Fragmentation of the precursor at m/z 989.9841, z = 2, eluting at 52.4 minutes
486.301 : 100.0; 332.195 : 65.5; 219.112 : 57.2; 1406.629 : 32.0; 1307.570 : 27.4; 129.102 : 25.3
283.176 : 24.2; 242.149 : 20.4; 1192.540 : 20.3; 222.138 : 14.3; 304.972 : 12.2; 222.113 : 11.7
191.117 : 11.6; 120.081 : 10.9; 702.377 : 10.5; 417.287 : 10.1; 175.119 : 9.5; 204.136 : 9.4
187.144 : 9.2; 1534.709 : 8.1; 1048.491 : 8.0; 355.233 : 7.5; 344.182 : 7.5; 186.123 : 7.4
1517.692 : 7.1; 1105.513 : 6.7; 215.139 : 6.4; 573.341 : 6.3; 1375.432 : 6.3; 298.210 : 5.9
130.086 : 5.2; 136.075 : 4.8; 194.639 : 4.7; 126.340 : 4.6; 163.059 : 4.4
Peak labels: 120.08 -> imm. F; 129.10 -> y1-H2O; 130.09 -> y1-NH3; 186.12 -> y2-H2O; 191.12 -> a2; 204.14 -> y2; 219.11 -> b2; 242.15 -> internal LQ; 283.18 -> internal PGK; 298.21 -> internal ALL; 332.20 -> b3; 355.23 -> internal LLQ; 486.30 -> y5; 573.34 -> b5; 702.38 -> y7; 1048.49 -> y11; 1105.51 -> y12; 1192.54 -> y13; 1307.57 -> y14; 1406.63 -> y15; 1517.69 -> y16-NH3; 1534.71 -> y16
Matches: {"FALLQVDSGSGSDSEPGKGK": 0.99}
Modified residues: none; Formula: C84H135N23O32; Calculated mass: 1977.9643 Da; Matched intensity: 82%; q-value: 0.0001; Protein match: G kinase-anchoring protein 1 (Gkap1, Q9JMB0); Position in protein: 16-35; Taxon: Mus musculus

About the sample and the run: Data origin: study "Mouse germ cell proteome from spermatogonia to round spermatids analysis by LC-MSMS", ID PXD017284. The sample was prepared from Mus musculus. Conditions of this sample: material: male germ cells; fraction: fraction 2. Enzyme used for proteolysis: trypsin. Which instrument and fragmentation? Q Exactive HF and HCD.